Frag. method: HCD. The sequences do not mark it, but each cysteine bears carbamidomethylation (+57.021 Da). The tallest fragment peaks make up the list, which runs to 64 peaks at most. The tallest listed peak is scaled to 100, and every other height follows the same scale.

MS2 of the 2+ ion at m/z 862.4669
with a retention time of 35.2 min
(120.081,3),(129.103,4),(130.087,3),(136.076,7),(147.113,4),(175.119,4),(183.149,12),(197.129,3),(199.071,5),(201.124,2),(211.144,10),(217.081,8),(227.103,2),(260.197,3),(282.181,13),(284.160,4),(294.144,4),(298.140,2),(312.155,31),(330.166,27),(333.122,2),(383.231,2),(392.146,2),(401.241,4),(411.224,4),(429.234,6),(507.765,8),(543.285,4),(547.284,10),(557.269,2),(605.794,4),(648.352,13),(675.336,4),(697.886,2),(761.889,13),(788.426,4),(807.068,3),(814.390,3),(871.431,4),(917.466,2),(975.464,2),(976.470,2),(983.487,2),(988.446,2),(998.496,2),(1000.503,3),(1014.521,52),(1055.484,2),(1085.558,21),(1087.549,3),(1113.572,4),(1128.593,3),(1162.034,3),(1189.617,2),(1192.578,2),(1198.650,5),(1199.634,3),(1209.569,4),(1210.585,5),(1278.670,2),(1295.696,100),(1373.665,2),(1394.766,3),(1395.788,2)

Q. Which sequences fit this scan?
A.
* ESIVPIAPELQPSTSR (prob. 99%)

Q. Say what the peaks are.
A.
mz,ion
175.12,y1
547.28,y5
675.34,y6
788.43,y7
917.47,y8
1014.52,y9
507.77,y9^2+
1085.56,y10
543.29,y10^2+
1198.65,y11
1295.70,y12
648.35,y12^2+
1394.77,y13
697.89,y13^2+
217.08,b2
330.17,b3
429.23,b4
1278.67,y12-17
199.07,b2-18
312.16,b3-18
411.22,b4-18
401.24,a4
183.15,internal PI-28
197.13,internal VP
201.12,internal SI
211.14,internal PI
227.10,internal PE
282.18,internal PIA
298.14,internal APE

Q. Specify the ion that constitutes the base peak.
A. For m/z 1295.696, the assignment is y12: the last 12 residues (PIAPELQPSTSR), charge 1+.